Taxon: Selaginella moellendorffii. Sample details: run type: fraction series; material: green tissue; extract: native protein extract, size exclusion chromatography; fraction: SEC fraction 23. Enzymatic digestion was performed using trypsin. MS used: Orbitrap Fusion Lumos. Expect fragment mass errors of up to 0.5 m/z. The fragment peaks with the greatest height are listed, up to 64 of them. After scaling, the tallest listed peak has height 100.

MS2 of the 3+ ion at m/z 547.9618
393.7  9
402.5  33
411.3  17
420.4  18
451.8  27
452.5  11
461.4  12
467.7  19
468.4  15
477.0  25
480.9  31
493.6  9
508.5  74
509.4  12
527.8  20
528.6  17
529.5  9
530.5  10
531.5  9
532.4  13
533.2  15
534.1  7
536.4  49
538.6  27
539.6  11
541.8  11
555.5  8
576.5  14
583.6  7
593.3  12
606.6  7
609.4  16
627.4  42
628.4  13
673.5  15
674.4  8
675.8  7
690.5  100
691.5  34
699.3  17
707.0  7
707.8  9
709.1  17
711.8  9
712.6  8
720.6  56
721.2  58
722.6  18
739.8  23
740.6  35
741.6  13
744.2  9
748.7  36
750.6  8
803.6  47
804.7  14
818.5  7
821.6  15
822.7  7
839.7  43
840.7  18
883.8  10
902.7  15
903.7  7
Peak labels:
461.4 → y5
576.5 → y6
690.5 → y7
803.6 → y8
402.5 → y8^2
902.7 → y9
451.8 → y9^2
508.5 → y10^2
720.6 → y14^2
627.4 → b6
740.6 → b7
839.7 → b8
420.4 → b8^2
477.0 → b9^2
748.7 → b15^2
673.5 → y7-17
606.6 → y12-18^2
722.6 → b7-18
821.6 → b8-18
628.4 → b6 iso1
674.4 → y7-17 iso1
691.5 → y7 iso1
741.6 → b7 iso1
804.7 → y8 iso1
822.7 → b8-18 iso1
840.7 → b8 iso1
903.7 → y9 iso1
Proposed sequence: DSPLDVIVINDTGGVK
Confidence in the match: near certain
Close rivals: n/a
Theoretical neutral mass: 1640.8621 Da
Explained intensity: 57%
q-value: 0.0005
Stretches of unproven order: D1-S2, P3-V6, T12-V15